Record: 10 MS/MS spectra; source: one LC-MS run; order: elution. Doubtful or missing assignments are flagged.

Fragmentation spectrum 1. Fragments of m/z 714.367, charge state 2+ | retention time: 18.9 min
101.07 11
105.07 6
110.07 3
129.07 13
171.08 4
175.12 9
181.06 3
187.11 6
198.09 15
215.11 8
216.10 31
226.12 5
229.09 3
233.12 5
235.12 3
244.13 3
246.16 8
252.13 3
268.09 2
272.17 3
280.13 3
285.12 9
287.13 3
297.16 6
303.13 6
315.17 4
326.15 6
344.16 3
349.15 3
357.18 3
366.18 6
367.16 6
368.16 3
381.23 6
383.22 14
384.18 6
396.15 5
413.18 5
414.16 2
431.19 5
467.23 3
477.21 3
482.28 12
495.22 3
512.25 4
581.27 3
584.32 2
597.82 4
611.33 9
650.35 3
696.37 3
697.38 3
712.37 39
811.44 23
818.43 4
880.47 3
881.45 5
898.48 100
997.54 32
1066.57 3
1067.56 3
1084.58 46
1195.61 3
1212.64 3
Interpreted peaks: 101.07 -> a2, 110.07 -> imm. H, 129.07 -> b2, 175.12 -> y1, 187.11 -> int. SV, 198.09 -> b3-H2O, 216.10 -> b3, 246.16 -> y2, 285.12 -> int. SQS-H2O, 287.13 -> int. ASQ, 297.16 -> int. QSV-H2O, 303.13 -> int. SQS, 315.17 -> int. QSV, 326.15 -> b4-H2O, 344.16 -> b4, 383.22 -> y3, 413.18 -> b5-H2O, 431.19 -> b5, 467.23 -> int. TEVH, 482.28 -> y4, 512.25 -> b6-H2O, 597.82 -> y11-H2O^2, 611.33 -> y5, 712.37 -> y6, 811.44 -> y7, 880.47 -> y8-H2O, 881.45 -> y8-NH3, 898.48 -> y8, 997.54 -> y9, 1066.57 -> y10-H2O, 1067.56 -> y10-NH3, 1084.58 -> y10, 1195.61 -> y11-NH3, 1212.64 -> y11
Best match: GASQSVSVTEVHAR (firm)

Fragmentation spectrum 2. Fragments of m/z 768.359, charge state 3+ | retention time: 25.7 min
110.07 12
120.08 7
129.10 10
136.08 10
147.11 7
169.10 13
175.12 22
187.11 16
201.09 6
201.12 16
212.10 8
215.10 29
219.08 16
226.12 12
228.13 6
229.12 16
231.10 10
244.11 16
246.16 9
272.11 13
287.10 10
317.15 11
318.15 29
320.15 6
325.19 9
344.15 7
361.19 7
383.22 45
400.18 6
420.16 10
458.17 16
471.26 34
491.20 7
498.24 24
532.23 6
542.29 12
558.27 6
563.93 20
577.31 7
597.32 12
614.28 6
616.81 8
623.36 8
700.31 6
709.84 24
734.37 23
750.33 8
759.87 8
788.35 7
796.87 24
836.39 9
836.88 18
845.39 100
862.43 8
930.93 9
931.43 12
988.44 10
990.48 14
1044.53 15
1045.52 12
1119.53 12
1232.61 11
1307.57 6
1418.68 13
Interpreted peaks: 110.07 -> imm. H, 175.12 -> y1, 187.11 -> a2, 201.12 -> int. DL-CO, 212.10 -> int. NP, 215.10 -> b2, 229.12 -> int. DL, 244.11 -> int. PC[Propionamide]-CO, 246.16 -> y2, 272.11 -> int. PC[Propionamide], 287.10 -> int. DGN, 344.15 -> int. DLD, 383.22 -> y3, 400.18 -> int. LDGN, 458.17 -> int. PC[Propionamide]GE, 498.24 -> y4, 614.28 -> b6, 616.81 -> y10^2, 709.84 -> y12^2, 734.37 -> y6, 788.35 -> y13-NH3^2, 796.87 -> y13^2, 836.39 -> y14-H2O^2, 836.88 -> y14-NH3^2, 845.39 -> y14^2, 862.43 -> y7, 930.93 -> y16^2, 931.43 -> y16^2 isotope, 988.44 -> y17^2, 990.48 -> y8, 1119.53 -> y9, 1232.61 -> y10, 1418.68 -> y12
Best match: VDLDGNPC[Propionamide]GELEQQHVDHAR (firm)

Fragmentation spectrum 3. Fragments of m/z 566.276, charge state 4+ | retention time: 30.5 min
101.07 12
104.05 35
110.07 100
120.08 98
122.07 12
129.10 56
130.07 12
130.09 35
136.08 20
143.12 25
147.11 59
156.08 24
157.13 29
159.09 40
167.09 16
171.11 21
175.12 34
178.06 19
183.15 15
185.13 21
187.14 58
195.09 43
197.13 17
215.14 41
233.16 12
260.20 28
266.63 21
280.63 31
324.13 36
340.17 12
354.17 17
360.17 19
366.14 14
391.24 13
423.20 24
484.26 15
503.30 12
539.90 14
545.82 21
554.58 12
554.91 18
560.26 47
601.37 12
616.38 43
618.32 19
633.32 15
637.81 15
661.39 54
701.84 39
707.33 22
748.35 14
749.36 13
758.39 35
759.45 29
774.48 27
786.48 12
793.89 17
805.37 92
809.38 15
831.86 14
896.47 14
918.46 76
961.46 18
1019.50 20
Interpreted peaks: 104.05 -> imm. M, 110.07 -> imm. H, 120.08 -> imm. F, 129.10 -> y1-H2O, 130.09 -> y1-NH3, 147.11 -> y1, 167.09 -> a2, 195.09 -> b2, 260.20 -> y2, 280.63 -> b5^2, 324.13 -> b3, 354.17 -> b6^2, 391.24 -> y3, 423.20 -> b4, 554.58 -> b15^3, 554.91 -> b15^3 isotope, 560.26 -> b5, 601.37 -> y5, 707.33 -> b6, 759.45 -> y7, 961.46 -> y17-NH3^2
Best match: GHEVHFIC[Propionamide]ADDAHGTPIMLK (firm)

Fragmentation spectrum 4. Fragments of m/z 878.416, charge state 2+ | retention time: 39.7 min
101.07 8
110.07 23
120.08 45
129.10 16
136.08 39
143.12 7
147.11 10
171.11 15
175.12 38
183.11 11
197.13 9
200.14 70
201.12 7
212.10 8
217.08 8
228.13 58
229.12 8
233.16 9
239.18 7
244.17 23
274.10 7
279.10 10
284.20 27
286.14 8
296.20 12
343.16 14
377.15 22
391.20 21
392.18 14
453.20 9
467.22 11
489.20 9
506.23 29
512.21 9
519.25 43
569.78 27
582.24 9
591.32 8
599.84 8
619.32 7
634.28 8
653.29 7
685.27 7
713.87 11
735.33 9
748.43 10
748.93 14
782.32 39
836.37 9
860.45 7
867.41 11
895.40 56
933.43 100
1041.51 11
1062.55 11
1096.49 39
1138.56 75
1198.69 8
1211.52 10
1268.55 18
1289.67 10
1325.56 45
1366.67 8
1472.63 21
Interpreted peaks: 120.08 -> imm. F, 136.08 -> imm. Y, 143.12 -> a2, 171.11 -> b2, 175.12 -> y1, 274.10 -> int. TDG, 284.20 -> b3, 377.15 -> int. FGGD, 467.22 -> y9^2, 519.25 -> y5, 634.28 -> y6, 735.33 -> y7, 836.37 -> y8, 933.43 -> y9, 1096.49 -> y10, 1211.52 -> y11, 1268.55 -> y12, 1325.56 -> y13, 1472.63 -> y14
Best match: LGIFGGDYPTTDGTGER (firm)

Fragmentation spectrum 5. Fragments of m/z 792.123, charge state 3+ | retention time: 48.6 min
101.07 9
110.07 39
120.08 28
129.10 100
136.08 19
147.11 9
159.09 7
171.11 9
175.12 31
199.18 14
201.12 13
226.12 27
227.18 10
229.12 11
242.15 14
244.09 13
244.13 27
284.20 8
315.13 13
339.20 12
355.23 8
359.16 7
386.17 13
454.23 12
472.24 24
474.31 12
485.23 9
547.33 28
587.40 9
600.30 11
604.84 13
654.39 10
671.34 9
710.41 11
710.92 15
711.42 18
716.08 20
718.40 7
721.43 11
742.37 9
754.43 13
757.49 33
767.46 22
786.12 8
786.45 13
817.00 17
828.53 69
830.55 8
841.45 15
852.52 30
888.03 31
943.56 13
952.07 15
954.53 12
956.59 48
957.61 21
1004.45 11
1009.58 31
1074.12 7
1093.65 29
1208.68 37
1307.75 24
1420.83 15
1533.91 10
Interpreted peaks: 101.07 -> imm. Q, 110.07 -> imm. H, 171.11 -> int. AV, 175.12 -> y1, 199.18 -> int. LL-CO, 201.12 -> a2, 227.18 -> int. LL, 229.12 -> b2, 242.15 -> int. AAV, 244.09 -> int. DQ, 244.13 -> int. DK, 284.20 -> int. AVL, 315.13 -> int. DQA, 339.20 -> b3-H2O, 355.23 -> int. AAVL, 359.16 -> int. DKD, 386.17 -> int. DQAA, 454.23 -> b4-H2O, 472.24 -> b4, 474.31 -> y4, 547.33 -> y10^2, 587.40 -> y5, 600.30 -> b5, 604.84 -> y11^2, 671.34 -> b6, 710.92 -> y13^2, 711.42 -> y13^2 isotope, 716.08 -> y20^3, 742.37 -> b7, 754.43 -> y21^3, 757.49 -> y7, 767.46 -> y14^2, 786.12 -> parent-H2O^3, 786.45 -> parent-NH3^3, 817.00 -> y15^2, 828.53 -> y8, 841.45 -> b8, 852.52 -> y16^2, 888.03 -> y17^2, 943.56 -> y18-NH3^2, 952.07 -> y18^2, 954.53 -> b9, 956.59 -> y9, 1009.58 -> y19^2, 1093.65 -> y10, 1208.68 -> y11, 1307.75 -> y12, 1420.83 -> y13, 1533.91 -> y14
Best match: LDKDQAAVLLVDHQAGLLSLVR (firm)

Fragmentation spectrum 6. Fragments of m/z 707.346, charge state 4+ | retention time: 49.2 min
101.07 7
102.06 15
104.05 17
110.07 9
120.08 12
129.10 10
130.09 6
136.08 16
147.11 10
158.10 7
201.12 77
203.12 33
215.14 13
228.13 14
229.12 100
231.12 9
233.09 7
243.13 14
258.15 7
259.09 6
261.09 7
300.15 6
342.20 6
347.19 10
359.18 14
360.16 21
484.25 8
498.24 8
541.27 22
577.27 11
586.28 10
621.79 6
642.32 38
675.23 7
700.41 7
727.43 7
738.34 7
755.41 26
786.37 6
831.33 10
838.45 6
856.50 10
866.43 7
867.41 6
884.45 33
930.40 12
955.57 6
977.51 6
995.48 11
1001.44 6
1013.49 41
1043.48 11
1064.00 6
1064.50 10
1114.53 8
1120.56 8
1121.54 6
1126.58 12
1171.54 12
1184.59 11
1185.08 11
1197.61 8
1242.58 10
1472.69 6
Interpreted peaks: 101.07 -> imm. Q, 102.06 -> imm. E, 104.05 -> imm. M, 110.07 -> imm. H, 129.10 -> y1-H2O, 130.09 -> y1-NH3, 147.11 -> y1, 201.12 -> a2, 203.12 -> int. MV-CO, 215.14 -> int. LT, 228.13 -> int. VQ, 229.12 -> b2, 231.12 -> int. MV, 233.09 -> int. EM-CO, 243.13 -> int. LE, 258.15 -> y2-H2O, 259.09 -> int. EE, 261.09 -> int. EM, 300.15 -> int. DAL, 347.19 -> y3, 359.18 -> int. MVQ, 360.16 -> b3, 484.25 -> y4, 498.24 -> y9-H2O^2, 541.27 -> y5, 642.32 -> y6, 675.23 -> int. PEDSMD, 755.41 -> y7, 866.43 -> y8-H2O, 884.45 -> y8, 995.48 -> y9-H2O, 1013.49 -> y9, 1064.00 -> y19^2, 1064.50 -> y19^2 isotope, 1120.56 -> y20^2, 1126.58 -> y10, 1197.61 -> y11
Best match: VEMVQIVRPEDSMDALEELTGHAEK (firm)

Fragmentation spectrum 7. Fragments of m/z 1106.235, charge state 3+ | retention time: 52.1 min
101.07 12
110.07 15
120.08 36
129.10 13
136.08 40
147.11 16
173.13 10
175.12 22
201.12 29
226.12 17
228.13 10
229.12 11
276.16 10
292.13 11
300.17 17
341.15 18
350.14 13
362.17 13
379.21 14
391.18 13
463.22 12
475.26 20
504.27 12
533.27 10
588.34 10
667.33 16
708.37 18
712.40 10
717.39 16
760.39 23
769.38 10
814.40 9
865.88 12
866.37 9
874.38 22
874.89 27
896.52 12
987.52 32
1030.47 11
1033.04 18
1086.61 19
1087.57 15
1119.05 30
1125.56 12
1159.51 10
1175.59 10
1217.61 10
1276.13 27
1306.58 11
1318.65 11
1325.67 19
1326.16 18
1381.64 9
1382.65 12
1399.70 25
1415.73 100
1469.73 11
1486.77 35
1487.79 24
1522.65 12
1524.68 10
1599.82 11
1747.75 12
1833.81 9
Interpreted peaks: 101.07 -> imm. Q, 136.08 -> imm. Y, 175.12 -> y1, 226.12 -> b2-NH3, 533.27 -> y4, 708.37 -> y12^2, 712.40 -> b6, 760.39 -> y6, 769.38 -> b15-NH3^2, 896.52 -> b8, 987.52 -> y8, 1086.61 -> y9, 1217.61 -> y10, 1318.65 -> y11, 1415.73 -> y12, 1469.73 -> y13-NH3, 1486.77 -> y13
Best match: KNEINLALDGGDNLSYIAPTMVNLNLTQER (tentative) / KNELNLALDGGDNLSYIAPTMVNLNLTQER (tentative)
Mass alone cannot separate the I and L versions.

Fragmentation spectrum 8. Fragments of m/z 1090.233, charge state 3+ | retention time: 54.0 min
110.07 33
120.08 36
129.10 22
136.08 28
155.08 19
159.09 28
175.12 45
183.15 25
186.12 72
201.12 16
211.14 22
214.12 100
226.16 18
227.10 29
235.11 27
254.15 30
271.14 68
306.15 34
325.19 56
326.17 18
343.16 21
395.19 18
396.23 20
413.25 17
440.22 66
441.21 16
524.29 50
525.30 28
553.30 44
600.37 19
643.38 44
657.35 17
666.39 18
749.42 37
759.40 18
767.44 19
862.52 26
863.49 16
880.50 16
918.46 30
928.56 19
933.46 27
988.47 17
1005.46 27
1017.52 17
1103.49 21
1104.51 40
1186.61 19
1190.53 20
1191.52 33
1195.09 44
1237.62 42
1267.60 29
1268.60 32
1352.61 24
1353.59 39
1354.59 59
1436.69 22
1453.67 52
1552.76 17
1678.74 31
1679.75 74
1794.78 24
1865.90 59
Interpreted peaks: 110.07 -> imm. H, 120.08 -> imm. F, 136.08 -> imm. Y, 155.08 -> int. PG, 175.12 -> y1, 183.15 -> a2, 201.12 -> int. TV, 211.14 -> b2, 254.15 -> int. PGV, 271.14 -> int. AAQ, 325.19 -> b3, 343.16 -> int. LND, 440.22 -> b4, 524.29 -> int. PGVAAQ, 525.30 -> a5, 553.30 -> b5, 657.35 -> y5, 666.39 -> b6, 749.42 -> b7-H2O, 767.44 -> b7, 862.52 -> b8-H2O, 863.49 -> b8-NH3, 880.50 -> b8, 918.46 -> y7, 933.46 -> y16^2, 988.47 -> y17-H2O^2, 1017.52 -> y8, 1195.09 -> y22^2, 1237.62 -> y10, 1436.69 -> y12-NH3, 1453.67 -> y12, 1552.76 -> y13, 1865.90 -> y16
Best match: PLNDLLTLPGVAAQPDTVTDGYVFNHTMIR (firm)

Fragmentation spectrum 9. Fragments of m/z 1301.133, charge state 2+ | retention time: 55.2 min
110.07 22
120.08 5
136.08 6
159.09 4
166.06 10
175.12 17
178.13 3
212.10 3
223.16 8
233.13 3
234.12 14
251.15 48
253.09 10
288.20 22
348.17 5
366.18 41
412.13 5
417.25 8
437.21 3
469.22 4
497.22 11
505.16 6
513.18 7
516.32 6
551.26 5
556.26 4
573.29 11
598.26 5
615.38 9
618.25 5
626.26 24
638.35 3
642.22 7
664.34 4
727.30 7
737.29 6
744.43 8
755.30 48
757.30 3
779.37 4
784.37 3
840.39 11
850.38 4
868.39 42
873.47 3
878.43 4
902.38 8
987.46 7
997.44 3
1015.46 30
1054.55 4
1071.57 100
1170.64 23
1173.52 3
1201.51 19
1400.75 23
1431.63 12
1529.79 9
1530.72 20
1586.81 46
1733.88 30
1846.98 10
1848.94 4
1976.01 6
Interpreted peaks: 110.07 -> imm. H, 120.08 -> imm. F, 175.12 -> y1, 223.16 -> a2, 251.15 -> b2, 253.09 -> int. HD, 288.20 -> y2, 348.17 -> b3-H2O, 366.18 -> b3, 417.25 -> y3, 469.22 -> a4, 497.22 -> b4, 505.16 -> int. DMEE, 513.18 -> int. HDME, 516.32 -> y4, 556.26 -> int. PTEEV, 598.26 -> a5, 615.38 -> y5, 626.26 -> b5, 737.29 -> b6-H2O, 744.43 -> y6, 755.30 -> b6, 840.39 -> a7, 850.38 -> b7-H2O, 868.39 -> b7, 873.47 -> y7, 987.46 -> a8, 997.44 -> b8-H2O, 1015.46 -> b8, 1071.57 -> y9, 1170.64 -> y10, 1173.52 -> a10, 1201.51 -> b10, 1400.75 -> y12, 1431.63 -> b12, 1529.79 -> y13, 1586.81 -> y14, 1733.88 -> y15, 1846.98 -> y16, 1976.01 -> y17
Best match: LHDMEELFGEVMVPTEEVVEIR (firm)

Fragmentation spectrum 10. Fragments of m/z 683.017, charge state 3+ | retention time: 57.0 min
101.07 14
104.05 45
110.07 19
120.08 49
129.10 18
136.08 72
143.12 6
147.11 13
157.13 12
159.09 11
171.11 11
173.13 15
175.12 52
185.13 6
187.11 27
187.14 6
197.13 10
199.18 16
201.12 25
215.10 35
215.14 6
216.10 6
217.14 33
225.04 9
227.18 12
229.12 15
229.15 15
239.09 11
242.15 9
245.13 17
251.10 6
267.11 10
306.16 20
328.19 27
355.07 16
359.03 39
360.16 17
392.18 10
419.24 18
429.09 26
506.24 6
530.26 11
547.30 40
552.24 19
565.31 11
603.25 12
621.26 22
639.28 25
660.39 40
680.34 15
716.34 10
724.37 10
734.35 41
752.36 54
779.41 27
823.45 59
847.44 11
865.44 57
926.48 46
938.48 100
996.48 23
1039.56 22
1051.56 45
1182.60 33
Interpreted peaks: 101.07 -> imm. Q, 104.05 -> imm. M, 110.07 -> imm. H, 136.08 -> imm. Y, 143.12 -> int. GL-CO, 171.11 -> int. GL, 173.13 -> int. LS-CO, 175.12 -> y1, 199.18 -> int. LI-CO, 201.12 -> int. LS, 217.14 -> int. IM-CO, 227.18 -> int. LI, 229.12 -> int. ID, 242.15 -> int. LQ, 245.13 -> int. IM, 267.11 -> b2, 306.16 -> y2, 360.16 -> int. MID, 392.18 -> int. IDY, 419.24 -> y3, 547.30 -> y4, 552.24 -> b5, 621.26 -> b6-H2O, 639.28 -> b6, 660.39 -> y5, 724.37 -> a7, 734.35 -> b7-H2O, 752.36 -> b7, 823.45 -> y6, 847.44 -> b8-H2O, 865.44 -> b8, 938.48 -> y7, 996.48 -> b9, 1051.56 -> y8, 1182.60 -> y9
Best match: EHDGLSLIMIDYLQLMR (firm)

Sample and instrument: Cleavage enzyme: trypsin. Instrument: Q Exactive.